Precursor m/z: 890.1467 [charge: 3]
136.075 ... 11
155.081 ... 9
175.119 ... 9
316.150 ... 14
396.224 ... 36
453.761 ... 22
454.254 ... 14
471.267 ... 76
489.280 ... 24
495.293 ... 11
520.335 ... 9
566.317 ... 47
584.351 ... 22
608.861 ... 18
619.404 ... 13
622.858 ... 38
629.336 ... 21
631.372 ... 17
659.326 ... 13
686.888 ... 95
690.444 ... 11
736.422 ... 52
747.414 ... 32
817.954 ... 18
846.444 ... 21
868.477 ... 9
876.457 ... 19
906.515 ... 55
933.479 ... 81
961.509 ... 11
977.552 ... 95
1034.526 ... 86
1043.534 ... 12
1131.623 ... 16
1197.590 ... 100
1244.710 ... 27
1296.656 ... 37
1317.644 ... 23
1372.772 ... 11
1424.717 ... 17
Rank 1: HRLIVATDAPGLQVYTGEYLPQAR
Reliability: 99%
Calculated monoisotopic mass: 2667.4133 Da
Backbone bonds with an ion: 16 of 23
Protein match: Aldose 1-epimerase (Amuc_1309, B2URP8)
Residues: 257-280
Residues the ladder does not order: H1-I4, T7-D8, P10-G11, P21-A23
Labelled peaks:
y1 175.12
y4 471.27
y5 584.35
y6 747.41
y7 876.46
y8 933.48
y9 1034.53
y10 1197.59
y11 1296.66
y12 1424.72
y15²⁺ 846.44
b4 520.34
b5 619.40
b6 690.44
b8 906.52
b8²⁺ 453.76
b9 977.55
b9²⁺ 489.28
b11 1131.62
b11²⁺ 566.32
b12 1244.71
b12²⁺ 622.86
b13 1372.77
b13²⁺ 686.89
b14²⁺ 736.42
b15²⁺ 817.95
b16²⁺ 868.48
b18²⁺ 961.51
internal PG 155.08
internal PGLQ 396.22
internal PGLQV 495.29
immonium Y 136.08

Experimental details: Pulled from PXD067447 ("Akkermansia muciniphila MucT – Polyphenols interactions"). The sample was obtained from Akkermansia muciniphila ATCC BAA-835. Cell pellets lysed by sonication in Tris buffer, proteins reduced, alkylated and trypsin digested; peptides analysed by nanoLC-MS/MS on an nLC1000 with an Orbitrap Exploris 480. Experimental condition: strain: MucT (ATCC BAA-835); material: cells; medium: basal medium; treatment: vehicle control; time: 21 h. Digestion was done with trypsin. Fragmentation: HCD; instrument: Orbitrap Exploris 480.